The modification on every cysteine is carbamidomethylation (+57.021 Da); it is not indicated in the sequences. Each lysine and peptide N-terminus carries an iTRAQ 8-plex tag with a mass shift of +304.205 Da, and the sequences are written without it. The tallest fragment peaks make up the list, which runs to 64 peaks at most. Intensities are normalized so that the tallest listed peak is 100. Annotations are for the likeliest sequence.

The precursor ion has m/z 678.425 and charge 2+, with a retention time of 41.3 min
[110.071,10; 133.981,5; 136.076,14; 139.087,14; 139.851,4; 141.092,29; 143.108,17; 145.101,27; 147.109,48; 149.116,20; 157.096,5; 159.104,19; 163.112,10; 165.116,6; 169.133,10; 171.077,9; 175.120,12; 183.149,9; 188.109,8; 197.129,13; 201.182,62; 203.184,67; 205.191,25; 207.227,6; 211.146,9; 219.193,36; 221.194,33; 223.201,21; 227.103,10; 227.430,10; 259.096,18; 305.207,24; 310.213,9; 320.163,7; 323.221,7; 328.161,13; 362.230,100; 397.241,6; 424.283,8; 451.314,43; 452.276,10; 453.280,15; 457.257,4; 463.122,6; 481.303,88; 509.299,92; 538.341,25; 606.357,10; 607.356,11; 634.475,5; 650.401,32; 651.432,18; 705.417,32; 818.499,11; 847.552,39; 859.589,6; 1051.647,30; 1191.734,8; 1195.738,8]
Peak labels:
mz,ion
451.314,y1 +K
538.341,y2 +S
651.432,y3 +L
847.552,y5 +PV
424.283,y5(2+)
362.230,b1 +G
509.299,b2 +F
606.357,b3 +P
705.417,b4 +V
818.499,b5 +L
481.303,a2
397.241,int(PVLS)
Suggested sequence: GFPVLSK - 0.98
Mods: only the fixed ones
Calculated monoisotopic mass: 1354.8434 Da
Intensity explained: 38%
Protein: Protein arginine N-methyltransferase 5 (PRMT5, A0A452EY08)
Protein positions: 242-248
Protein's organism: Capra hircus
Neutral mass: 1354.835 Da
Stretches of unproven order: none

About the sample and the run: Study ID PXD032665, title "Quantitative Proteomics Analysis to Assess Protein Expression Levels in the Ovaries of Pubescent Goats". The analysed material came from Capra hircus. Recorded for this sample: strain: Anhui white goat; material: ovary; itraq mix: prepubertal and pubertal ovaries. Proteins were proteolysed with trypsin. The instrument used was Q Exactive HF.